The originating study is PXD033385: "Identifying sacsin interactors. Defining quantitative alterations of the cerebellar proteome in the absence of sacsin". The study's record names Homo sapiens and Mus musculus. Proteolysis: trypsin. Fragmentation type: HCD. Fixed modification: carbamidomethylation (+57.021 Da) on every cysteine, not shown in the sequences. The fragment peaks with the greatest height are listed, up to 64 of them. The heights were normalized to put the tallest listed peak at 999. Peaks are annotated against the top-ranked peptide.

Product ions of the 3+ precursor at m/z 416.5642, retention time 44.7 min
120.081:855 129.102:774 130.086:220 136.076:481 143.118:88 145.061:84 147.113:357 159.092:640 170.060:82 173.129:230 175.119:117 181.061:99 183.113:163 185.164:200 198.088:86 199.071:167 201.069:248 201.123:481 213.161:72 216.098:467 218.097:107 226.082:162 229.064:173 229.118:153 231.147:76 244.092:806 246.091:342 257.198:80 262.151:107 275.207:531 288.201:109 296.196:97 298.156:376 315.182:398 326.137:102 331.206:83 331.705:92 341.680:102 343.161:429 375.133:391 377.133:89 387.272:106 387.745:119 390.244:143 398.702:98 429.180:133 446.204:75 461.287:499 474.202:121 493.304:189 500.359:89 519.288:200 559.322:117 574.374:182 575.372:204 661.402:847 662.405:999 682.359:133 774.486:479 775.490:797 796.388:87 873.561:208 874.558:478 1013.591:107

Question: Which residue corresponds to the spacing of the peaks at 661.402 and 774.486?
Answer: That is a gap of 113.084, so it matches leucine or isoleucine (L/I) (residue mass 113.084).

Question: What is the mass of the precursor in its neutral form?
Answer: Evaluating 3 × (m/z − 1.00728) gives 1246.671 Da.

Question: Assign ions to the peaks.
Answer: 129.102 y1-H2O, 130.086 y1-NH3, 147.113 y1, 159.092 imm. W, 218.097 a2, 229.064 b2-NH3, 231.147 y3(2+), 246.091 b2, 257.198 y2-H2O, 275.207 y2, 331.206 y5(2+), 343.161 NEV internal, 375.133 b3, 387.745 y6(2+), 446.204 a4, 461.287 y3, 474.202 b4, 574.374 y4, 661.402 y5, 774.486 y6, 873.561 y7

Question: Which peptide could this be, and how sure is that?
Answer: MNEVISLWKK (confidence 99%)

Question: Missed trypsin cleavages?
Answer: Count: 1. Location: after K9.

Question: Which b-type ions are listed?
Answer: b2, b3 and b4.

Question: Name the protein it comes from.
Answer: Spectrin alpha chain, non-erythrocytic 1 (SPTAN1, Q13813, Homo sapiens), residues 653 to 662 (shared; other genes: 1).